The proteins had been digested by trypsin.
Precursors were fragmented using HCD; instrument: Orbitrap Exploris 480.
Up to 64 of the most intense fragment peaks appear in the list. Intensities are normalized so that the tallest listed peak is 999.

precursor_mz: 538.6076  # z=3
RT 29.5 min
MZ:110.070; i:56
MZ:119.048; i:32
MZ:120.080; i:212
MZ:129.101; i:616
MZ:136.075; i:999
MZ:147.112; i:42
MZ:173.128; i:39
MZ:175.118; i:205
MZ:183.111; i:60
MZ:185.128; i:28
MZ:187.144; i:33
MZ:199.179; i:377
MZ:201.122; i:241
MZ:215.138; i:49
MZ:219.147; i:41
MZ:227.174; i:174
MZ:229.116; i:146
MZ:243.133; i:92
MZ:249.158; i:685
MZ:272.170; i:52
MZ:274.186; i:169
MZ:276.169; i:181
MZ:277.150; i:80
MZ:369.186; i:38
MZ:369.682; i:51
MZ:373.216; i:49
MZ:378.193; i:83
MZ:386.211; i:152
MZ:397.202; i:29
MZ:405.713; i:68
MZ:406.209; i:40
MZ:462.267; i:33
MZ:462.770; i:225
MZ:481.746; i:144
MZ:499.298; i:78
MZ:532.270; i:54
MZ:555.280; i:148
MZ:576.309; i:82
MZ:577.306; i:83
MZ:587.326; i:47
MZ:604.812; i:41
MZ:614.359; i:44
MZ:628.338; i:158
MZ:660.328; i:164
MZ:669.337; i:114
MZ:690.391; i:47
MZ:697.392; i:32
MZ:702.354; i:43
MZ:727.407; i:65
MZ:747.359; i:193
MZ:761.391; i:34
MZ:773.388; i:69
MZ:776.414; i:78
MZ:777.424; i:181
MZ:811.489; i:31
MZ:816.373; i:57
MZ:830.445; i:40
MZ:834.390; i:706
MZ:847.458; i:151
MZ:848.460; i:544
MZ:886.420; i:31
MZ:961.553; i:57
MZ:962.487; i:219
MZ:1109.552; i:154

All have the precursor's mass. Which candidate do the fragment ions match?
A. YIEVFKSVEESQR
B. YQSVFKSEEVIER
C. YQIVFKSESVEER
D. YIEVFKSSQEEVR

D, which is YIEVFKSSQEEVR.

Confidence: almost certain, 99%
Labelled peaks: 136.075 [immonium Y]; 834.390 [y7]; 249.158 [a2]; 201.122 [internal EV-CO]; 962.487 [y8]; 120.080 [immonium F]; 175.118 [y1]; 747.359 [y6]; 276.169 [internal FK]; 274.186 [y2]; 660.328 [y5]; 1109.552 [y9]; 555.280 [y9++]; 229.116 [internal EV]; 481.746 [y8++]; 669.337 [y11++]; 243.133 [internal IE]; 277.150 [b2]; 816.373 [y7-H2O]; 532.270 [y4]; 215.138 [internal IE-CO]; 604.812 [y10++]; 462.267 [internal VFKS]